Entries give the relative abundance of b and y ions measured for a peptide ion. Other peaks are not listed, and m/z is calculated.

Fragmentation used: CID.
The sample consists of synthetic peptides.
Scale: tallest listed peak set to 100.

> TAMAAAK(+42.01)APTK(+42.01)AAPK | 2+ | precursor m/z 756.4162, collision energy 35
244.166 9 y2
304.133 2 b3
315.203 9 y3
375.170 3 b4
386.240 8 y4
428.223 8 b9²⁺
446.207 7 b5
498.298 1 y9²⁺
517.244 10 b6
533.816 3 y10²⁺
556.345 7 y5
569.335 2 y11²⁺
604.854 8 y12²⁺
657.393 2 y6
670.374 15 y13²⁺
687.349 44 b7
825.483 100 y8
956.487 2 b10
995.588 43 y9
1066.625 35 y10
1126.593 6 b11
1137.663 15 y11
1197.630 16 b12
1208.700 3 y12
1268.667 33 b13

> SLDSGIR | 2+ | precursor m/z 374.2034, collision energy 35
175.119 2 y1
201.123 33 b2
288.203 1 y2
316.150 7 b3
330.687 1 y6²⁺
345.224 7 y3
403.182 2 b4
432.257 10 y4
547.283 100 y5

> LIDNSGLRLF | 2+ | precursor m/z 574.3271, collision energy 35
166.086 2 y1
227.175 25 b2
279.170 20 y2
342.202 10 b3
346.708 1 y6²⁺
435.271 62 y3
456.245 8 b4
461.243 16 y8²⁺
491.788 45 b9²⁺
517.785 14 y9²⁺
543.277 24 b5
548.355 14 y4
600.299 4 b6
605.377 34 y5
692.409 15 y6
713.383 9 b7
806.452 17 y7
869.484 37 b8
921.479 100 y8
982.568 13 b9
1034.563 3 y9

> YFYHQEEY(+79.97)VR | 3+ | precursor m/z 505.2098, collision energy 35
175.119 2 y1
311.139 9 b2
370.164 1 b5²⁺
434.685 1 b6²⁺
452.184 3 y6²⁺
474.202 2 b3
499.206 3 b7²⁺
517.217 3 y3
520.714 3 y7²⁺
602.245 100 y8²⁺
611.261 1 b4
646.260 3 y4
675.779 24 y9²⁺

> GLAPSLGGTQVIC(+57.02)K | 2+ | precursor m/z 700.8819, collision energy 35
307.143 3 y2
420.228 3 y3
519.296 2 y4
539.319 8 b6
580.311 100 y11²⁺
596.340 3 b7
615.829 25 y12²⁺
647.354 2 y5
748.402 1 y6
805.424 5 y7
862.445 19 y8
882.468 1 b10
975.529 3 y9
981.536 4 b11
1062.561 1 y10
1094.620 6 b12
1159.614 8 y11
1254.651 2 b13

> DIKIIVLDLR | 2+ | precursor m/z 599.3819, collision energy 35
175.119 2 y1
229.118 2 b2
288.203 97 y2
357.213 11 b3
403.230 11 y3
470.297 45 b4
485.326 84 y8²⁺
512.326 1 b9²⁺
516.314 16 y4
541.868 99 y9²⁺
583.381 17 b5
615.382 34 y5
682.450 24 b6
728.466 100 y6
795.534 17 b7
841.551 77 y7
910.561 88 b8
969.646 7 y8
1023.645 2 b9

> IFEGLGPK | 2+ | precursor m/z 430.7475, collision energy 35
261.160 29 b2
301.187 4 y3
374.205 2 y7²⁺
390.202 5 b3
471.293 14 y5
560.308 1 b5
600.335 100 y6
747.404 26 y7

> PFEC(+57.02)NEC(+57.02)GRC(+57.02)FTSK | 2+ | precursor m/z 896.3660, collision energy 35
335.193 18 y3
374.171 26 b3
482.261 12 y4
508.226 2 y8²⁺
534.202 21 b4
572.747 2 y9²⁺
575.724 6 b9²⁺
629.769 2 y10²⁺
642.292 28 y5
648.245 11 b5
655.739 12 b10²⁺
709.784 82 y11²⁺
729.273 26 b11²⁺
774.305 100 y12²⁺
777.287 36 b6
779.797 22 b12²⁺
798.393 15 y6
823.313 41 b13²⁺
847.840 74 y13²⁺
855.414 46 y7
937.318 11 b7
1015.445 86 y8
1144.487 28 y9
1150.440 44 b9
1258.530 31 y10
1310.471 16 b10
1418.561 31 y11
1457.540 32 b11
1547.604 13 y12
1558.587 19 b12
1645.619 6 b13
1694.672 2 y13

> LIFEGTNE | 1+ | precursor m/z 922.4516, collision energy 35
363.151 2 y3
374.244 1 b3
420.173 9 y4
503.286 17 b4
549.215 33 y5
560.308 7 b5
661.356 23 b6
696.284 100 y6
775.398 30 b7

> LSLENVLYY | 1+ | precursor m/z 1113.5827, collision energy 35
443.250 1 b4
557.293 4 b5
656.361 30 b6
671.340 4 y5
769.445 37 b7
800.383 4 y6
913.467 4 y7
932.509 100 b8

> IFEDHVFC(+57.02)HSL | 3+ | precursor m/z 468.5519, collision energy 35
219.134 1 y2
261.160 11 b2
321.648 2 b5²⁺
371.182 2 b6²⁺
381.684 3 y6²⁺
450.213 3 y7²⁺
507.727 7 y8²⁺
516.224 2 y4
572.248 59 y9²⁺
593.261 3 b9²⁺
636.777 15 b10²⁺
642.288 3 b5
645.782 100 y10²⁺
663.292 5 y5
762.360 1 y6

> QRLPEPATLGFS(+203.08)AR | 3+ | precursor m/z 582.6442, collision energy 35
246.156 3 y2
312.677 1 b5²⁺
342.172 1 y4²⁺
361.203 2 b6²⁺
370.682 1 y5²⁺
396.722 6 b7²⁺
398.251 1 b3
427.224 4 y6²⁺
447.246 17 b8²⁺
477.748 8 y7²⁺
495.304 52 b4
503.788 100 b9²⁺
532.298 64 b10²⁺
536.267 13 y3
561.793 8 y9²⁺
605.833 20 b11²⁺
624.346 7 b5
683.336 27 y4
740.357 62 y5
750.888 4 b12²⁺
786.407 1 b13²⁺
792.436 6 b7
853.441 4 y6
893.484 3 b8
954.489 2 y7